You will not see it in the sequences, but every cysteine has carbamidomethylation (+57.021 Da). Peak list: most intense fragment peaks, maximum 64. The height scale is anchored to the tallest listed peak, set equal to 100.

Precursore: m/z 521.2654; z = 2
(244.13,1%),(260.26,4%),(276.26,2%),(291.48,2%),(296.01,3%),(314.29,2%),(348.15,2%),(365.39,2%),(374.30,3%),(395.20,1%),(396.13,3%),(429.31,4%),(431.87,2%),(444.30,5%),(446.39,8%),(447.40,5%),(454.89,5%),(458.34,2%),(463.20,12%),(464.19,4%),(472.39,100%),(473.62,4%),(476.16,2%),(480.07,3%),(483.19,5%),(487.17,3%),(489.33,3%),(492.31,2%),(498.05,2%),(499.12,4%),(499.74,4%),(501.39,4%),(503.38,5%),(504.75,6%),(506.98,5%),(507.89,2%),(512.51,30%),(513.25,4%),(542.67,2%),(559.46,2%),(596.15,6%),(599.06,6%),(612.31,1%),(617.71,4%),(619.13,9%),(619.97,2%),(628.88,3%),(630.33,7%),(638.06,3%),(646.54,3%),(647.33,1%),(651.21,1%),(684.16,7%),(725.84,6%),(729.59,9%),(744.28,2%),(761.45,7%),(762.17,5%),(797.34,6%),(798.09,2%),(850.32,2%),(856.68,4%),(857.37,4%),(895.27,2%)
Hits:
  S[Phospho]IDSLSVLK | 0.98
Modified residues: phosphorylation on S1 | Elemental formula: C42H77N10O18P | Error: +0.7 ppm | Matched intensity: 44% | Bonds covered: 5 of 8 | From protein: Spermatogenesis associated 13 (Spata13, E9Q3I3) | Protein positions: 226-234
Assignments:
(244.13,1%) (?),(260.26,4%) (y2),(276.26,2%) (?),(291.48,2%) (?),(296.01,3%) (?),(314.29,2%) (?),(348.15,2%) (?),(365.39,2%) (?),(374.30,3%) (?),(395.20,1%) (?),(396.13,3%) (b3),(429.31,4%) (?),(431.87,2%) (?),(444.30,5%) (?),(446.39,8%) (y4),(447.40,5%) (?),(454.89,5%) (?),(458.34,2%) (?),(463.20,12%) (?),(464.19,4%) (?),(472.39,100%) (precursor-H3PO4++),(473.62,4%) (?),(476.16,2%) (?),(480.07,3%) (?),(483.19,5%) (b4),(487.17,3%) (?),(489.33,3%) (?),(492.31,2%) (?),(498.05,2%) (?),(499.12,4%) (?),(499.74,4%) (?),(501.39,4%) (?),(503.38,5%) (?),(504.75,6%) (?),(506.98,5%) (?),(507.89,2%) (?),(512.51,30%) (precursor-H2O++),(513.25,4%) (?),(542.67,2%) (?),(559.46,2%) (y5),(596.15,6%) (?),(599.06,6%) (?),(612.31,1%) (?),(617.71,4%) (?),(619.13,9%) (?),(619.97,2%) (?),(628.88,3%) (?),(630.33,7%) (?),(638.06,3%) (?),(646.54,3%) (y6),(647.33,1%) (?),(651.21,1%) (?),(684.16,7%) (?),(725.84,6%) (?),(729.59,9%) (?),(744.28,2%) (?),(761.45,7%) (y7),(762.17,5%) (?),(797.34,6%) (?),(798.09,2%) (?),(850.32,2%) (?),(856.68,4%) (?),(857.37,4%) (?),(895.27,2%) (?)

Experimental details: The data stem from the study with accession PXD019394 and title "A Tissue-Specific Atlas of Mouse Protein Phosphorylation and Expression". Sample origin: Mus musculus. Tissue protein extracts separated by SDS-PAGE (65 µg), gel slices digested in-gel with trypsin; phosphopeptides enriched by SCX fractionation and IMAC; LC-MS/MS on LTQ-Velos-Orbitrap. Experimental condition: run type: fraction series; material: testis; extract: phosphopeptides, SCX-IMAC enrichment; fraction: 3. The protease used was trypsin. The fragments were produced by CID. Fragment m/z values are accurate only to about 0.5.